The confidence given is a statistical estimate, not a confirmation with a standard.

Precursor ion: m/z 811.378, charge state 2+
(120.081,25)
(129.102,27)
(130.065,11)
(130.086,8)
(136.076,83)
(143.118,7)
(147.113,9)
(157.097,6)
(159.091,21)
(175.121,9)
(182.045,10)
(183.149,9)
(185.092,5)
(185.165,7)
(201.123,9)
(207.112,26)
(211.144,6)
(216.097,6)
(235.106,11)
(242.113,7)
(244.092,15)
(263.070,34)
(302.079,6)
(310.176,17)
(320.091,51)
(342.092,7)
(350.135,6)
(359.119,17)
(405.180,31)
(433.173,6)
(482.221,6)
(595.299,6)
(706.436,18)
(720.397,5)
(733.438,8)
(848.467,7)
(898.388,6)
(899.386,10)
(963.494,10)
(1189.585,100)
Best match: DM[Oxidation]GIPEDDINALFR - 99%
PTMs: oxidation on M2 | Backbone bonds with an ion: 7 of 13 | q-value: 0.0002 | Residues whose order the peaks leave open: D1-M2, P5-E6, I9-F13
Fragment ions: 175.121 [y1], 733.438 [y6], 848.467 [y7], 963.494 [y8], 1189.585 [y10], 595.299 [y10^2+], 263.070 [b2], 320.091 [b3], 433.173 [b4], 302.079 [b3-H2O], 405.180 [a4], 120.081 [Imm-F]

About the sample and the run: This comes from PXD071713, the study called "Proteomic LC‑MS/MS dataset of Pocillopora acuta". Sample source (organism): Pocillopora acuta. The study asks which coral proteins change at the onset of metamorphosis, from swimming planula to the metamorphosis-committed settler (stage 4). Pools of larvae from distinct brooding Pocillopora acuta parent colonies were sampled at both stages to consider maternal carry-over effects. Sample details: material: whole larvae (pool of 10); time: stage 4 settler. enzyme=trypsin. The fragmentation method was HCD, and the measurements were made on Q Exactive HF.